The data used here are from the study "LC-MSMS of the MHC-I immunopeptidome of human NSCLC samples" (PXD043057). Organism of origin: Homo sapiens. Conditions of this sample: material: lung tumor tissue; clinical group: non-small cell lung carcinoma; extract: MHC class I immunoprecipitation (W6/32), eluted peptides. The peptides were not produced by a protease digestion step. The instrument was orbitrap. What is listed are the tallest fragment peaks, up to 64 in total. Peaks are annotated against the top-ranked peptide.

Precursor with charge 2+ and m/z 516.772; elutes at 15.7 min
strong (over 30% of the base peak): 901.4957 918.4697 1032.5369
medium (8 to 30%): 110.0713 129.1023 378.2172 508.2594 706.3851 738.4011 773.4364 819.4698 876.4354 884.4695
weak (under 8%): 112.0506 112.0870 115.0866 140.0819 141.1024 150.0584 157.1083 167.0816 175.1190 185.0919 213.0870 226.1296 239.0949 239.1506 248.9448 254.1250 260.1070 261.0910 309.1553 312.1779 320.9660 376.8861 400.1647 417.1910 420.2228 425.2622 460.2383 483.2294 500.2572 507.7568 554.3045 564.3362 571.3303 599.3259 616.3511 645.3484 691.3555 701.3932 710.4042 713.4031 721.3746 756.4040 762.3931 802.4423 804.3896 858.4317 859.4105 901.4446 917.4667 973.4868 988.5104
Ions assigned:
1032.5369	parent+
508.2594	parent-NH3++
738.4011	b(7)-NH3+
876.4354	y(8)+
378.2172	b(7)++
500.2572	b(5)+
599.3259	b(6)+
571.3303	a(6)+
762.3931	y(7)+
112.0870	R-NH3 immonium
691.3555	y(6)+
858.4317	y(8)-H2O+
260.1070	y(2)-H2O+
309.1553	y(5)-NH3++
261.0910	y(2)-NH3+
150.0584	y(1)+
859.4105	y(8)-NH3+
417.1910	y(3)-NH3+
483.2294	b(5)-NH3+
254.1250	b(2)-NH3+
Proposed sequence: RNAGTVRQM
Probability: 99%
Formula: C40H73N17O13S; Theoretical neutral mass: 1031.5294 Da; Matched intensity: 43%; Bonds covered: 7 of 8; From protein: Activating transcription factor 7-interacting protein 1 (ATF7IP, Q6VMQ6); Position in protein: 690-698